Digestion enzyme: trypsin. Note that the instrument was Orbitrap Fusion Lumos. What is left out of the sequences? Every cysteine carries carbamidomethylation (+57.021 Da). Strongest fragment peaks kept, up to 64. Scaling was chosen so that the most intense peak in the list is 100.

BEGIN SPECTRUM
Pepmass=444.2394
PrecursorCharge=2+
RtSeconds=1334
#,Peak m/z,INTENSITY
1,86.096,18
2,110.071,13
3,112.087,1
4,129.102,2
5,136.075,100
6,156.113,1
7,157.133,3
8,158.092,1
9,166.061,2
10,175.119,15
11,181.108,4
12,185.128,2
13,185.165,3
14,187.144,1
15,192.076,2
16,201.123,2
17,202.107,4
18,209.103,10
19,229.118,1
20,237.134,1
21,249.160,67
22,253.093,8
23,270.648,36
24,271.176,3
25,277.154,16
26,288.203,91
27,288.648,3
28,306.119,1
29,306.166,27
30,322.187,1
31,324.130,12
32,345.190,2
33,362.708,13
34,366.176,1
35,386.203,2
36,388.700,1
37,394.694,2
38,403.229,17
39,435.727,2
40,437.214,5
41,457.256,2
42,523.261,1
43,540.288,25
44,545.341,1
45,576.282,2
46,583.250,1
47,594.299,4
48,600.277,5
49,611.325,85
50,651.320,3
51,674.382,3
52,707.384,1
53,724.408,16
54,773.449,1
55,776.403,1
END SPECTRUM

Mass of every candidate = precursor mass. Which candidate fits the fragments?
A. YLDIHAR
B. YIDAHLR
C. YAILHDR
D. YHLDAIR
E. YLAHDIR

E. The b and y ions that match come to 6 for A, 8 for B, 5 for C, 5 for D and 11 for E.

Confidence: very high, 99%
Assignments:
175.119 → y1
288.203 → y2
403.229 → y3
540.288 → y4
270.648 → y4²⁺
611.325 → y5
306.166 → y5²⁺
724.408 → y6
362.708 → y6²⁺
277.154 → b2
600.277 → b5
158.092 → y1-NH3
271.176 → y2-NH3
386.203 → y3-NH3
523.261 → y4-NH3
594.299 → y5-NH3
707.384 → y6-NH3
249.160 → a2
435.727 → precursor-NH3²⁺
157.133 → int(LA-CO)
181.108 → int(AH-CO)
185.128 → int(LA)
201.123 → int(DI-CO)
209.103 → int(AH)
229.118 → int(DI)
253.093 → int(HD)
322.187 → int(LAH)
324.130 → int(AHD)
366.176 → int(HDI)
437.214 → int(LAHD)
86.096 → imm(L/I)
110.071 → imm(H)
112.087 → imm(R-NH3)
136.075 → imm(Y)